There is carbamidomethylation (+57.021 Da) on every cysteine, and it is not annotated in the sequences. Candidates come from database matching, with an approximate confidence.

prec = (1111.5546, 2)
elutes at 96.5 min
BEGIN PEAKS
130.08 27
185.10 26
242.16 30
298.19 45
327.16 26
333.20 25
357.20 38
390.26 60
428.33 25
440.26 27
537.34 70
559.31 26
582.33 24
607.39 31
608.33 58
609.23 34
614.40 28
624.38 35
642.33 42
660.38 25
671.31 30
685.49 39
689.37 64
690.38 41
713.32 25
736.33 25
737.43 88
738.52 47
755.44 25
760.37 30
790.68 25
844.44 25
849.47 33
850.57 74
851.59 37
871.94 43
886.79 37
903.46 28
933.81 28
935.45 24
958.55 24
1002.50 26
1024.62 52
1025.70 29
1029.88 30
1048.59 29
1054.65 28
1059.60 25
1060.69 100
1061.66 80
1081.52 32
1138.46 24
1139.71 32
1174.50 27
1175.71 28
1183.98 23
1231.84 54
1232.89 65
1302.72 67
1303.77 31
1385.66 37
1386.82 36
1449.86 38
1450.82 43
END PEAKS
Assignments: 1060.69 y10, 737.43 y7, 1061.66 y10 isotope, 850.57 y8, 537.34 y5, 1302.72 y13, 390.26 y4, 608.33 y6, 1231.84 y12, 738.52 y7 isotope, 298.19 b3-H2O, 1450.82 y14 isotope, 642.33 b6-H2O, 1449.86 y14, 851.59 y8 isotope, 1303.77 y13 isotope, 1048.59 b10, 903.46 b8-NH3, 130.08 y1-NH3, 559.31 b5, 185.10 b2-H2O, 660.38 b6, 333.20 y3, 755.44 b7-H2O
What it could be:
#1 TTIQDTIM[Oxidation]AGNPILEAFGN[Deamidated]AK - 90%
PTMs: oxidation on M8 and deamidation on N19 | Share of listed intensity explained: 47% | Bond coverage: 13 of 20 | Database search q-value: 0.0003 | Measured neutral mass: 2221.095 Da | Residues the ladder does not order: T1-D5, P12-I13, N19-K21

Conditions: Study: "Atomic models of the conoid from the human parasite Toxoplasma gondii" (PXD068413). Organism(s): Toxoplasma gondii. Protease used: trypsin. The mass spectrometer used for acquisition was Orbitrap Eclipse. Fragment m/z values are accurate only to about 0.5.